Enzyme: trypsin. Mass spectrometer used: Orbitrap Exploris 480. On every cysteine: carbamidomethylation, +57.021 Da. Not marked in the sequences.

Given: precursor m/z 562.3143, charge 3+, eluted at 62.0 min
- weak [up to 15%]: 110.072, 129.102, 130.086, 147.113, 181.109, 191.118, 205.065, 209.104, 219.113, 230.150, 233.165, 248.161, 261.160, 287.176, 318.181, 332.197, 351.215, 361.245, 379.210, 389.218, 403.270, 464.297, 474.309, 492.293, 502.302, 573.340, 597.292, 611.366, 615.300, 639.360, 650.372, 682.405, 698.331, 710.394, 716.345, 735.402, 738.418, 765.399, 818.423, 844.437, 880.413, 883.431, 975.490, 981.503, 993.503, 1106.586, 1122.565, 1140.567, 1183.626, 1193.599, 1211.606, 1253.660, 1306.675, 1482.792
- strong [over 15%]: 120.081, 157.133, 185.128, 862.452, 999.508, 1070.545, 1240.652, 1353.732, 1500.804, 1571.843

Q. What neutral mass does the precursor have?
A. Taking the proton mass 1.00728 off the m/z and then multiplying by 3 gives 1683.921 Da.

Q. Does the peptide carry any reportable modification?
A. No, none.

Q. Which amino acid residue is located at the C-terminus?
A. Lysine, written K.

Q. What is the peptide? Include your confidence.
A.
  IAFLGLAHPDTSTLTK, 99%

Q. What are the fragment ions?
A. 110.07 -> imm. H, 120.08 -> imm. F, 129.10 -> y1-H2O, 130.09 -> y1-NH3, 147.11 -> y1, 157.13 -> a2, 181.11 -> internal AH-CO, 185.13 -> b2, 191.12 -> internal AF-CO, 209.10 -> internal AH, 219.11 -> internal AF, 230.15 -> y2-H2O, 233.17 -> internal FL-CO, 248.16 -> y2, 261.16 -> internal FL, 318.18 -> internal FLG, 332.20 -> b3, 361.25 -> y3, 379.21 -> internal GLAH, 389.22 -> internal AFLG, 474.31 -> a5, 502.30 -> b5, 615.30 -> internal PDTSTL, 650.37 -> y6, 765.40 -> y7, 844.44 -> y8-H2O, 862.45 -> y8, 981.50 -> y9-H2O, 999.51 -> y9, 1070.55 -> y10, 1183.63 -> y11, 1240.65 -> y12, 1306.68 -> b13-H2O, 1353.73 -> y13, 1482.79 -> y14-H2O, 1500.80 -> y14, 1571.84 -> y15

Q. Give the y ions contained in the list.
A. y1, y2, y3, y6, y7, y8, y9, y10, y11, y12, y13, y14 and y15.

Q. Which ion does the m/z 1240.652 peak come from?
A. The peak at m/z 1240.652 belongs to y12, i.e. the last 12 residues (GLAHPDTSTLTK), charge 1+.